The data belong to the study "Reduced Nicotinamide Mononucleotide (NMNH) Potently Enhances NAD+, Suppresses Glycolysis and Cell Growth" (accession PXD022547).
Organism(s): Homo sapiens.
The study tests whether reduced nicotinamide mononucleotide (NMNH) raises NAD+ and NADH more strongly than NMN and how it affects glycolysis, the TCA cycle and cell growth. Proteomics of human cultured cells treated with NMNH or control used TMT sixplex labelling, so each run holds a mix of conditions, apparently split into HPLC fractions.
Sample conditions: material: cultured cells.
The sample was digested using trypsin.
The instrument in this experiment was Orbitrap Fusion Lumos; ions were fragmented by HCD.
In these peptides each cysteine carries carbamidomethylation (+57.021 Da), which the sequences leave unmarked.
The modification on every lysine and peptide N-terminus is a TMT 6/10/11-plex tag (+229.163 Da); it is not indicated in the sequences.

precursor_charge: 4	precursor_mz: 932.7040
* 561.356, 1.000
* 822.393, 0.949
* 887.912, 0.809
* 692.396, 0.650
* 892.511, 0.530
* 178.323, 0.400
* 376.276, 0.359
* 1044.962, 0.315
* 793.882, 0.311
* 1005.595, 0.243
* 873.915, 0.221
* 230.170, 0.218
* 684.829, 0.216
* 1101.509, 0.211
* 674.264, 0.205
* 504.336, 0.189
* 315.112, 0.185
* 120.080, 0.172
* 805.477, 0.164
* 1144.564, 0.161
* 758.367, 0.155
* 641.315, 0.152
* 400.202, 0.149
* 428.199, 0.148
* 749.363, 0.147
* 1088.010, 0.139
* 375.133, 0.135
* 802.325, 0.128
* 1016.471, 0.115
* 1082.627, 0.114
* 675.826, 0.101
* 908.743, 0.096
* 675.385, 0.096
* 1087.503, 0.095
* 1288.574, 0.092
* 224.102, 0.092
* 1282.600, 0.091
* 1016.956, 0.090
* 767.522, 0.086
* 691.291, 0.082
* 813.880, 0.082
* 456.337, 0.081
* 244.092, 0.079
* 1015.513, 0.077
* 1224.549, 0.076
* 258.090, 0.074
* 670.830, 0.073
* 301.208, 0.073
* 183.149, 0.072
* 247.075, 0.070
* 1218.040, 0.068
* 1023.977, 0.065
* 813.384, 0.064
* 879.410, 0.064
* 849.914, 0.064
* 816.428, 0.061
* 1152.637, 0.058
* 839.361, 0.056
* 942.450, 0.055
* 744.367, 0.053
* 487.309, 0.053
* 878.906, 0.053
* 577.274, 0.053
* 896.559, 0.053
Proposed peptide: AQVCQQAEHSFAGMPCGIMDQFISLMGQK (prob. 99%)
PTMs: only the fixed ones
Calculated mass: 3726.7855 Da
Precursor error: +0.4 ppm
Matched intensity: 76%
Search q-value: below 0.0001
Measured neutral mass: 3726.787 Da
Peak labels:
561.356  y3
822.393  b13(2+)
887.912  b14(2+)
692.396  y4
892.511  y6
376.276  y1
1044.962  b17(2+)
793.882  b12(2+)
1005.595  y7
230.170  cleaved tag
684.829  b10(2+)
1101.509  b18(2+)
674.264  internal-PCGIMD
504.336  y2
315.112  internal-PCG
120.080  imm. F
805.477  y5
1144.564  b8
758.367  b11(2+)
641.315  b9(2+)
428.199  internal-PCGI
749.363  b11-H2O(2+)
375.133  internal-MDQ
675.826  b10-H2O(2+)
1288.574  b21(2+)
813.880  b13-NH3(2+)
244.092  internal-DQ
1015.513  b7
1224.549  b20(2+)
258.090  internal-PC
301.208  b1
247.075  internal-MD
813.384  b13-H2O(2+)
879.410  b14-NH3(2+)
816.428  b5
487.309  y2-NH3
878.906  b14-H2O(2+)